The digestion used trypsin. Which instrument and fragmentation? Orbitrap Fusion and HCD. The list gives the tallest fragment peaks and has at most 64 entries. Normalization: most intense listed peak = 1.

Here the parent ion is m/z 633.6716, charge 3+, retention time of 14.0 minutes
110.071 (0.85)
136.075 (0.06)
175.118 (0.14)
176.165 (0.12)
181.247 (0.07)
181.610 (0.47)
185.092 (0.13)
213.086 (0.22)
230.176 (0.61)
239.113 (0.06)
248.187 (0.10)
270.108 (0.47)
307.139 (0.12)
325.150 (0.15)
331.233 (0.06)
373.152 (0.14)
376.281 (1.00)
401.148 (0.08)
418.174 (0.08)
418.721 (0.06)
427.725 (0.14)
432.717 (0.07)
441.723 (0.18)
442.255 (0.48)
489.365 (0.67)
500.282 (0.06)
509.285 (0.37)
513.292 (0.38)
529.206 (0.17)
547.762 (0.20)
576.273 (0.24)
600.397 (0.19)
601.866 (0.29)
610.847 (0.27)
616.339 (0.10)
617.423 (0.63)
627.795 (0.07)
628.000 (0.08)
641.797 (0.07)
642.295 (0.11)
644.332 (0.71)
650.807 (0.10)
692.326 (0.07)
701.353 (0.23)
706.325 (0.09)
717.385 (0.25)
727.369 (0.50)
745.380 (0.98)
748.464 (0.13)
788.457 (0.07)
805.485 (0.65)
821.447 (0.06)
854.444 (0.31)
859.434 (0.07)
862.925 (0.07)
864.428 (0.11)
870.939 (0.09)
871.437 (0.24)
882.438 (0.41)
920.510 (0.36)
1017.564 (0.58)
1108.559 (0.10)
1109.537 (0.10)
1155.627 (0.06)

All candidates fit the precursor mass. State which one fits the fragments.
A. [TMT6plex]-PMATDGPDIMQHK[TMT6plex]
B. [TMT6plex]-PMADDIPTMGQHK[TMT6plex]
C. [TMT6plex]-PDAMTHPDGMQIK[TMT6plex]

C, sequence [TMT6plex]-PDAMTHPDGMQIK[TMT6plex].

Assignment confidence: 99%
Peak assignments: [(376.281, "y1"), (489.365, "y2"), (617.423, "y3"), (748.464, "y4"), (805.485, "y5"), (920.510, "y6"), (1017.564, "y7"), (509.285, "y7++"), (442.255, "b2"), (513.292, "b3"), (644.332, "b4"), (745.380, "b5"), (882.438, "b6"), (441.723, "b6++"), (547.762, "b8++"), (576.273, "b9++"), (641.797, "b10++"), (600.397, "y3-NH3"), (788.457, "y5-NH3"), (500.282, "y7-H2O++"), (727.369, "b5-H2O"), (864.428, "b6-H2O"), (432.717, "b6-H2O++"), (616.339, "a4"), (717.385, "a5"), (854.444, "a6"), (628.000, "precursor-NH3+++"), (185.092, "int. PD-CO"), (213.086, "int. PD"), (270.108, "int. PDG"), (642.295, "int. PDGMQI"), (110.071, "imm H")]